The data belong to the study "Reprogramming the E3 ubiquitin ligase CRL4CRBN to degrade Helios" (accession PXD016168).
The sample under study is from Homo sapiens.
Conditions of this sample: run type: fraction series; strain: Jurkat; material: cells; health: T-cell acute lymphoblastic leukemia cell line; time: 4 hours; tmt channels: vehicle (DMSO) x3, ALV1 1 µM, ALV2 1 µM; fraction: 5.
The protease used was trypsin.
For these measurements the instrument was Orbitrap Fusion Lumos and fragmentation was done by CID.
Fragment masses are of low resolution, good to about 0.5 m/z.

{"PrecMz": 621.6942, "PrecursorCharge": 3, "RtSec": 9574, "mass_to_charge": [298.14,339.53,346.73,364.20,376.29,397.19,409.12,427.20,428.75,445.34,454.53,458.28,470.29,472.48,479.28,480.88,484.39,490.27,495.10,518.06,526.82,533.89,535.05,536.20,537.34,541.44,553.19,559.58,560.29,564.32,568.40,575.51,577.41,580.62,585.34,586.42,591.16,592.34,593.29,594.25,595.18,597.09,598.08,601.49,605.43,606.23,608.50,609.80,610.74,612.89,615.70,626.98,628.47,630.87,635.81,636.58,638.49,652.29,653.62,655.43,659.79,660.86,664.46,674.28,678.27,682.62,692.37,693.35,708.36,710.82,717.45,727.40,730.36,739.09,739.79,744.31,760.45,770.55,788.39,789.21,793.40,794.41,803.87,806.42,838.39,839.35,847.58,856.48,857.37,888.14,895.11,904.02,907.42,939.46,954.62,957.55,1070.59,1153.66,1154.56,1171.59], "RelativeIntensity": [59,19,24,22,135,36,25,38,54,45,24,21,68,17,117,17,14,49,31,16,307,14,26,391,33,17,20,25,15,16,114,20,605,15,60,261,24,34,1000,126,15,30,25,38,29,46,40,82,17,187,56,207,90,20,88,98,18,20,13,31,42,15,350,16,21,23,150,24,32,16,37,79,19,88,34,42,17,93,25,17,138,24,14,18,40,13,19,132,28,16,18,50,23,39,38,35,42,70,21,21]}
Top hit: (tmt)-DGLIVETLTVGC(cam)K(tmt) (0.99)
Modified residues: a TMT 6/10/11-plex tag on the N-terminus, carbamidomethylation on C12 and a TMT 6/10/11-plex tag on K13 | Formula: C76[13C]8H145N17[15N]2O25S | Monoisotopic mass: 1862.0589 Da | Precursor mass error: +1.0 ppm | Matched intensity: 66% | Protein: Zinc finger MYND domain-containing protein 11 (ZMYND11, Q15326) | Measured neutral mass: 1862.061 Da
Labelled peaks: {"y3": 593.29, "b9-H2O^2+": 577.41, "y2": 536.20, "b11^2+": 664.46, "b8-H2O^2+": 526.82, "b9^2+": 586.42, "b10-H2O^2+": 626.98, "y4": 692.37, "y5": 793.40, "y1": 376.29, "b6": 856.48, "y3 iso1": 594.25, "b7^2+": 479.28, "b4": 628.47, "b10^2+": 635.81, "y9-NH3^2+ or y9-H2O^2+": 609.80, "b5": 727.40, "b9-H2O": 1153.66, "b6^2+": 428.75, "b8": 1070.59, "b7-H2O": 939.46, "b7": 957.55, "y2 iso1": 537.34, "b6 iso1": 857.37, "y5 iso1": 794.41, "y4 iso1": 693.35, "b9": 1171.59, "b9-H2O iso1": 1154.56}